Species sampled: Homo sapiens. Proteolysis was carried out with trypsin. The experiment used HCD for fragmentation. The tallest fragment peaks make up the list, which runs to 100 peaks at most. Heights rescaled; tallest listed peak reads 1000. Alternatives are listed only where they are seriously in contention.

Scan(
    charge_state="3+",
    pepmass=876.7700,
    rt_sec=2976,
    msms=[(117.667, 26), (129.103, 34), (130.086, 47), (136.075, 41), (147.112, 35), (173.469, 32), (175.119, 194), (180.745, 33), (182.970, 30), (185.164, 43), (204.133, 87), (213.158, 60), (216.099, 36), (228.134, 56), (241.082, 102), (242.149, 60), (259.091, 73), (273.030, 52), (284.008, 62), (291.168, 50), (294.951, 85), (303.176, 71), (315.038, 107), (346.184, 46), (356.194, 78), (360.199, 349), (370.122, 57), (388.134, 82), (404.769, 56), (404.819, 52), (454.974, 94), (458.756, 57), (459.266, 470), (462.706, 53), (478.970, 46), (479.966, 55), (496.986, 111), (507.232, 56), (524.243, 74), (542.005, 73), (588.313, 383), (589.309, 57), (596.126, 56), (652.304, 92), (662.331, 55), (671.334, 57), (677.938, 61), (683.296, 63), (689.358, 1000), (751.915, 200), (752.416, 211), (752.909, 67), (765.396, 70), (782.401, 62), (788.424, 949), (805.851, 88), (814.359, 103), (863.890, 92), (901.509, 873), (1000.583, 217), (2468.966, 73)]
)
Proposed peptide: GALNGQGALNSQEEEEVIVTEVGQR with an M+1 precursor
Chance of being right: 90%
Mods: none
Chemical formula: C108H179N33O43
Bonds covered: 11 of 24
Residues whose order the peaks leave open: G1-L3, G5-E16
Matched peaks: 175.12 [y1] | 185.16 [int(VI-CO)] | 213.16 [int(VI)] | 216.10 [int(SQ)] | 228.13 [int(LN)] | 241.08 [int(EE-H2O)] | 242.15 [b3] | 259.09 [int(EE)] | 303.18 [y2] | 356.19 [b4] | 360.20 [y3] | 370.12 [int(EEE-H2O)] | 388.13 [int(EEE)] | 459.27 [y4] | 524.24 [b6-NH3] | 588.31 [y5] | 652.30 [b8-NH3] | 689.36 [y6] | 765.40 [b9-NH3] | 788.42 [y7] | 901.51 [y8] | 1000.58 [y9]